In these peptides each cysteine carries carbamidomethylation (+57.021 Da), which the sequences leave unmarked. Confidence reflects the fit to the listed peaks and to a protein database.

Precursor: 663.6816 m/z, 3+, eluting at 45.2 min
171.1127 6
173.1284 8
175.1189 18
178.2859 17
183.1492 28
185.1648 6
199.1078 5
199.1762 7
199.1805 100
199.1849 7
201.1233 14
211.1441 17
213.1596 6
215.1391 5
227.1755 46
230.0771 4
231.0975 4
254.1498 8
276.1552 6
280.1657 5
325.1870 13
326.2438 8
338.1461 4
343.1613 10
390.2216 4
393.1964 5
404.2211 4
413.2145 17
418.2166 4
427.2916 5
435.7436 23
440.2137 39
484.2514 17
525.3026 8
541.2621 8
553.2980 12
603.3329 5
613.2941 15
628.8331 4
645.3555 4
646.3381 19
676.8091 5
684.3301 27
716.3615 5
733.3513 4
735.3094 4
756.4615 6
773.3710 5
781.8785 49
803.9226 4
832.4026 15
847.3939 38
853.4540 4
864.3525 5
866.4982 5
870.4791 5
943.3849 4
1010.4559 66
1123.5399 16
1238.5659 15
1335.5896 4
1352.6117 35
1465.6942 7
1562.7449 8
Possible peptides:
1. IIVTPINDIYYAEAHEK, 99%
PTMs: none
Theoretical neutral mass: 1988.0255 Da
Matched intensity: 78%
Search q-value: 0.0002
Organism: Escherichia coli
Measured neutral mass: 1988.023 Da
Peaks accounted for:
171.1127 6 int TP-CO
173.1284 8 int VT-CO
175.1189 18 ?
178.2859 17 ?
183.1492 28 int PI-CO
185.1648 6 int IV-CO
199.1078 5 int TP
199.1762 7 ?
199.1805 100 a2
199.1849 7 ?
201.1233 14 int VT
211.1441 17 int PI
213.1596 6 int IV
215.1391 5 ?
227.1755 46 b2
230.0771 4 int ND
231.0975 4 ?
254.1498 8 ?
276.1552 6 y2
280.1657 5 ?
325.1870 13 int PIN
326.2438 8 b3
338.1461 4 int EAH
343.1613 10 int IND
390.2216 4 ?
393.1964 5 ?
404.2211 4 ?
413.2145 17 y3
418.2166 4 ?
427.2916 5 b4
435.7436 23 ?
440.2137 39 int PIND
484.2514 17 y4
525.3026 8 ?
541.2621 8 ?
553.2980 12 int PINDI
603.3329 5 ?
613.2941 15 y5
628.8331 4 ?
645.3555 4 ?
646.3381 19 ?
676.8091 5 y11 2+
684.3301 27 y6
716.3615 5 int PINDIY
733.3513 4 y12 2+
735.3094 4 ?
756.4615 6 ?
773.3710 5 y13-NH3 2+
781.8785 49 y13 2+
803.9226 4 ?
832.4026 15 y14 2+
847.3939 38 y7
853.4540 4 ?
864.3525 5 ?
866.4982 5 b8
870.4791 5 ?
943.3849 4 ?
1010.4559 66 y8
1123.5399 16 y9
1238.5659 15 y10
1335.5896 4 y11-NH3
1352.6117 35 y11
1465.6942 7 y12
1562.7449 8 y13

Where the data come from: Source species: Escherichia coli. The sample: run type: fraction series; strain: K12; material: affinity pull-down eluate from cell lysate; genotype: SPA-tagged nusG; treatment: anti-FLAG pull-down, bait NusG; extract: sulfo-SDA crosslinked tryptic peptides, peptide size exclusion fraction; fraction: SEC fraction 08. The protease used was trypsin. Acquisition instrument: Orbitrap Fusion Lumos.